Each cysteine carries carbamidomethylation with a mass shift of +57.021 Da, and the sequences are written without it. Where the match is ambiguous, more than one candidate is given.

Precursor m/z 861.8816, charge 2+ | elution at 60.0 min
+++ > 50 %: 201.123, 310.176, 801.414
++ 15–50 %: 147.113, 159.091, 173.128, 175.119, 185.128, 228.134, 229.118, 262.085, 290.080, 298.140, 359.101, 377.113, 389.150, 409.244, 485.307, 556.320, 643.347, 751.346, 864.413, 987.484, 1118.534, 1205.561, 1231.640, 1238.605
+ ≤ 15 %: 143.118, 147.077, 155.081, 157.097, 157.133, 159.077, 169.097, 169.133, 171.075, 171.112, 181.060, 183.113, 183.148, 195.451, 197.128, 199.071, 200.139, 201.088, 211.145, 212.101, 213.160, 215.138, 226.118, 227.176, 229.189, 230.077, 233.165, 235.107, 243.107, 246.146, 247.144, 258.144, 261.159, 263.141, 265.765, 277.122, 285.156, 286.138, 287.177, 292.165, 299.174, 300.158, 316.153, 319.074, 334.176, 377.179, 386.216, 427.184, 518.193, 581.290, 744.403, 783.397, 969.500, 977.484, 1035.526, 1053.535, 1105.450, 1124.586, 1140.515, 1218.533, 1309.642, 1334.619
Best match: DLCESMWGTSFVYK - confident, 99%
Mods: only the fixed ones
Molecular formula: C77H111N17O24S2
Monoisotopic mass: 1721.7429 Da
Backbone bonds with an ion: 12 of 13
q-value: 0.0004
Observed mass: 1721.749 Da
Residues the ladder does not order: D1-L2
Matched peaks:
m/z 147.113: y1+
m/z 159.091: imm W
m/z 201.123: a2+
m/z 229.118: b2+
m/z 292.165: y2-H2O+
m/z 310.176: y2+
m/z 334.176: SFV internal
m/z 359.101: CES-H2O internal
m/z 377.113: CES internal
m/z 389.150: b3+
m/z 409.244: y3+
m/z 518.193: b4+
m/z 556.320: y4+
m/z 643.347: y5+
m/z 744.403: y6+
m/z 783.397: y7-H2O+
m/z 801.414: y7+
m/z 987.484: y8+
m/z 1118.534: y9+
m/z 1205.561: y10+
m/z 1334.619: y11+

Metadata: Protease used: trypsin. Acquired on Orbitrap Fusion Lumos.